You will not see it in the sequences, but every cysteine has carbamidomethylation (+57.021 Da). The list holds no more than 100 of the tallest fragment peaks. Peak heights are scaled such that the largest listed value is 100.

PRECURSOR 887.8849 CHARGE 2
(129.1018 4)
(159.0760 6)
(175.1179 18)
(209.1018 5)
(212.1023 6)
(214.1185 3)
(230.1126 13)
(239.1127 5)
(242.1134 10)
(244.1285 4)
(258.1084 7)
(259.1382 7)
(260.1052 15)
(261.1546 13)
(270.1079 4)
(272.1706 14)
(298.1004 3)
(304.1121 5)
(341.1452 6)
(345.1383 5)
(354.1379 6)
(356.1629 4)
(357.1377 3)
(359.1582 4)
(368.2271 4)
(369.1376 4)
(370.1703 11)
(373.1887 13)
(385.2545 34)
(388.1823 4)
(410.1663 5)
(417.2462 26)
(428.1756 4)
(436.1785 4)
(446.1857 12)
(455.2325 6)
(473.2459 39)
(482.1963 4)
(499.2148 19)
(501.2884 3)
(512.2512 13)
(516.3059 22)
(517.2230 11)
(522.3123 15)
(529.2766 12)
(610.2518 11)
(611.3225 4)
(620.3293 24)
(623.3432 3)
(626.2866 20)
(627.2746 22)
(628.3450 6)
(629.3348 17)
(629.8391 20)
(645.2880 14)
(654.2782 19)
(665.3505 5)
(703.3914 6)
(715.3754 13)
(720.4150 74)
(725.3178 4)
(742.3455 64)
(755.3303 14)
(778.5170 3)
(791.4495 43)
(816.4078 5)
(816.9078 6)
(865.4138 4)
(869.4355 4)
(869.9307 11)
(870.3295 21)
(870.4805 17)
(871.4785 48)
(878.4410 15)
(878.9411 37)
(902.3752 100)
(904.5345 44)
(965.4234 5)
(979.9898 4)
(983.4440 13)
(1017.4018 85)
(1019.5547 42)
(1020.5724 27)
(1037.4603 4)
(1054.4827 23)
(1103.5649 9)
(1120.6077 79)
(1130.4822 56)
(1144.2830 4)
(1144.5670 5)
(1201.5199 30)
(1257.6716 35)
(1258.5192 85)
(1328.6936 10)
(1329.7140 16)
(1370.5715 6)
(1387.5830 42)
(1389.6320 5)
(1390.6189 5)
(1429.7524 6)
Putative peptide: TGTQEGAIDCPGDNSPR [99%]
PTMs: only the fixed ones
Elemental formula: C69H111N23O30S
Calculated mass: 1773.7588 Da
Mass error: -2.0 ppm
Intensity explained: 33%
Bond coverage: 12 of 16
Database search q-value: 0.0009
Species: Mytilus edulis
Neutral mass: 1773.755 Da
Termini: one end was not made by the enzyme
Residues whose order the peaks leave open: T1-G2, T3-Q4, G12-D13, N14-S15
Annotation: b2 159.0760; y1 175.1179; b3-H2O 242.1134; int. EGA 258.1084; int. PGD 270.1079; y2 272.1706; b4-H2O 370.1703; b4 388.1823; y4-H2O 455.2325; y4 473.2459; b5-H2O 499.2148; b5 517.2230; b7-H2O 627.2746; b7 645.2880; y7-NH3 725.3178; y7 742.3455; y8 902.3752; y9 1017.4018; b11 1130.4822; y11 1201.5199; y13-NH3 1370.5715; y13 1387.5830

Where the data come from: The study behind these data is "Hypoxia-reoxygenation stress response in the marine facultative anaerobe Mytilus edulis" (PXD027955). Sample species: Mytilus edulis. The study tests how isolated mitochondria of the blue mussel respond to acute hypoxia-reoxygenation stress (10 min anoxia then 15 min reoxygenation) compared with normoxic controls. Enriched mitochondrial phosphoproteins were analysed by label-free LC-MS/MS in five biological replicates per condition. The sample: material: digestive gland mitochondria; extract: phosphoprotein enrichment; treatment: hypoxia-reoxygenation (10 min anoxia, 15 min reoxygenation). Enzyme: trypsin. Acquisition was done on Q Exactive.